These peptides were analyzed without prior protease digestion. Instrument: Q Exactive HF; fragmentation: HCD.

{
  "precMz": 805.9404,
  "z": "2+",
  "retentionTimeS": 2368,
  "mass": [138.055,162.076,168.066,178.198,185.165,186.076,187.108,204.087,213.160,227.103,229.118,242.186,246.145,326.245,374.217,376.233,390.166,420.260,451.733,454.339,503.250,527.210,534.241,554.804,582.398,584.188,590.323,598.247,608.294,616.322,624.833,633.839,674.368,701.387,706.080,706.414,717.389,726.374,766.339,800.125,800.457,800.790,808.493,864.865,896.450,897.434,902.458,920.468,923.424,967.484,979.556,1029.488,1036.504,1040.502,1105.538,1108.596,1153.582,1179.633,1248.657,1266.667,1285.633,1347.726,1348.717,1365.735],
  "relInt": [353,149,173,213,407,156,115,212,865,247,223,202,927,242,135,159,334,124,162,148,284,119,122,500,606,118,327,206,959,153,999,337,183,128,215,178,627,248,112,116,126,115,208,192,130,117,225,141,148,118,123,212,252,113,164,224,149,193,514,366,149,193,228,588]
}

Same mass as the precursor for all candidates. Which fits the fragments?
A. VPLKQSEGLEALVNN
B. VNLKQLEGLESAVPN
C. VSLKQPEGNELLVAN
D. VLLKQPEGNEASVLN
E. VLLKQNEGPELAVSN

Answer: D, VLLKQPEGNEASVLN. Matches among the b and y ions: 0 for A, 0 for B, 1 for C, 16 for D and 9 for E.

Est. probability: 99%
Peak annotations:
185.165 → a2
187.108 → int(SV)
213.160 → b2
227.103 → int(PE)
229.118 → y2-NH3
242.186 → int(LK)
246.145 → y2
326.245 → b3
454.339 → b4
527.210 → int(PEGNE)
554.804 → b10(2+)
582.398 → b5
590.323 → b11(2+)
598.247 → int(PEGNEA)
624.833 → b12-H2O(2+)
633.839 → b12(2+)
674.368 → b13-H2O(2+)
808.493 → b7
979.556 → b9
1029.488 → y10
1108.596 → b10
1179.633 → b11
1248.657 → b12-H2O
1266.667 → b12
1285.633 → y12
1347.726 → b13-H2O
1348.717 → b13-NH3
1365.735 → b13